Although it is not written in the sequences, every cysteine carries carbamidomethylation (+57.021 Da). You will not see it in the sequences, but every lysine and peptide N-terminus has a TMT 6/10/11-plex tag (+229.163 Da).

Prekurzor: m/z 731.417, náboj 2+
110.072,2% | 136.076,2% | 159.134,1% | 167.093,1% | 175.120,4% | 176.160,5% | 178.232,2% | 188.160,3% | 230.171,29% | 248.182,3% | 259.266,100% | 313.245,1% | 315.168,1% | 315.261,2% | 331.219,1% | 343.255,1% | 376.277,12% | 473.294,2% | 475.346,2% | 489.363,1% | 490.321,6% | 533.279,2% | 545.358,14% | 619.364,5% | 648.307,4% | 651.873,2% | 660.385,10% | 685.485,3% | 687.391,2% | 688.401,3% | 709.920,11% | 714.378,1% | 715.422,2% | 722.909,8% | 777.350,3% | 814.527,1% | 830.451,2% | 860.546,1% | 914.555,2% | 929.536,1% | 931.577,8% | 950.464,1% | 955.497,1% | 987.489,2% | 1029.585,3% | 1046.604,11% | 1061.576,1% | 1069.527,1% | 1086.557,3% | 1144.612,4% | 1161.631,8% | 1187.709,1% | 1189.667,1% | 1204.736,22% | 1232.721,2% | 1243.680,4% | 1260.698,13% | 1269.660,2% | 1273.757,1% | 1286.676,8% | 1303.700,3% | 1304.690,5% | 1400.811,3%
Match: TSN(deam)DEPLVK - 65%
Measured neutral mass: 1460.819 Da
Peak identities: tag ion at 230.171 | b1 at 331.219 | y1 at 376.277 | y2 at 475.346 | b3 at 533.279 | b4 at 648.307 | y4 at 685.485 | p-NH3++ at 722.909 | b5 at 777.350 | y5 at 814.527 | b7 at 987.489 | b8-NH3 at 1069.527 | b8 at 1086.557

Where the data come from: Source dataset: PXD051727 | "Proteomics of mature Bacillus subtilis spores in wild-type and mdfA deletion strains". organism=Bacillus subtilis PY79. Conditions of this sample: strain: PY79; material: mature spores; extract: high pH reversed-phase peptide fraction; fraction: 1. Protease: trypsin. The data come from Orbitrap Fusion.